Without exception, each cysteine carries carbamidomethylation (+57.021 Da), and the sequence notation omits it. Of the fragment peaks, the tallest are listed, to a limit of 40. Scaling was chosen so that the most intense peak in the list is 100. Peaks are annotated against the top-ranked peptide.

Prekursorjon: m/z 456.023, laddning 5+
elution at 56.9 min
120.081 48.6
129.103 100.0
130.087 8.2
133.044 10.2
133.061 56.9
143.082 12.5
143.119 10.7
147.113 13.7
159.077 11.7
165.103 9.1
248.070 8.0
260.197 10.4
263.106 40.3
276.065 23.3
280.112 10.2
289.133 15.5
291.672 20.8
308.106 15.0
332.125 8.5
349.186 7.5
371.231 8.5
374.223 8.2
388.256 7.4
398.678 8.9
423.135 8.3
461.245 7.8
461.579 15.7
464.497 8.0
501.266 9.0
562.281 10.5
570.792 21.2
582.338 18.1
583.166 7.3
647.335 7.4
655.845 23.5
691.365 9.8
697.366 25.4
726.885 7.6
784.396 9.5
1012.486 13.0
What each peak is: y1 +K 147.11 | y2 +L 260.20 | y3 +Q 388.26 | y5 +GH 582.34 | y5 2+ 291.67 | y6 +N[Deamidated] 697.37 | y6 2+ 349.19 | y7 +S 784.40 | y9 +NN 1012.49 | y10 2+ +K 570.79 | y12 2+ +GI 655.85 | y13 2+ +A 691.37 | y13 3+ 461.25 | y14 2+ +A 726.89 | b2 +DC 276.07 | b3 +F 423.14 | b4 +C 583.17 | y1-H2O 129.10 | y1-NH3 130.09 | y3-NH3 371.23 | y10-NH3 2+ 562.28 | y12-NH3 2+ 647.34 | a2 248.07 | internal AA 143.08 | internal CF-CO 280.11 | internal CK 289.13 | internal CF 308.11 | Imm-F 120.08 | Imm-C(cam) 133.04
Assignment: DCFCKIAAGIKNNSN[Deamidated]GHQLK [0.99]
Modifications: deamidation on N15 | Chemical formula: C95H154N30O31S2 | Share of listed intensity explained: 72% | Backbone bonds with an ion: 14 of 19 | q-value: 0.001

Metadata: The protease used was Asp-N. Acquisition details: instrument Orbitrap Exploris 480, fragmentation HCD.